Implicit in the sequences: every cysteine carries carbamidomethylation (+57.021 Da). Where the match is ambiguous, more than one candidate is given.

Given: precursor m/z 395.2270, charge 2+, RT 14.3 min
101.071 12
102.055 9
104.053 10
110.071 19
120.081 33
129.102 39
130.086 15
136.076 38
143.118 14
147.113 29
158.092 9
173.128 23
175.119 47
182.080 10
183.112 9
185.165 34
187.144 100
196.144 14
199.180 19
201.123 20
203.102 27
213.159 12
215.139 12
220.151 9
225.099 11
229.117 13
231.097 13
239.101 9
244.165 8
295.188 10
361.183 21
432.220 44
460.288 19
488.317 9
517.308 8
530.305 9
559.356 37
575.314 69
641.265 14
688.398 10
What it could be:
1) TIDALTR (95%)
PTMs: none; Precursor mass error: +0.3 ppm; Bond coverage: 4 of 6; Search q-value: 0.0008; Order not fixed by the main ion series: A4-T6
Fragment ions:
y1+	175.12
y4+	460.29
y5+	575.31
y6+	688.40
b2+	215.14
y1-NH3+	158.09
a2+	187.14

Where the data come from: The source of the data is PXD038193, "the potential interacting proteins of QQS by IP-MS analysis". Source organism: Arabidopsis thaliana. Experimental condition: material: anthers; time: flower stage 12-15; genotype: QQS overexpression (35S:QQS-GFP); extract: anti-GFP immunoprecipitation. The enzyme used for digestion was trypsin. The instrument in this experiment was LTQ; ions were fragmented by HCD.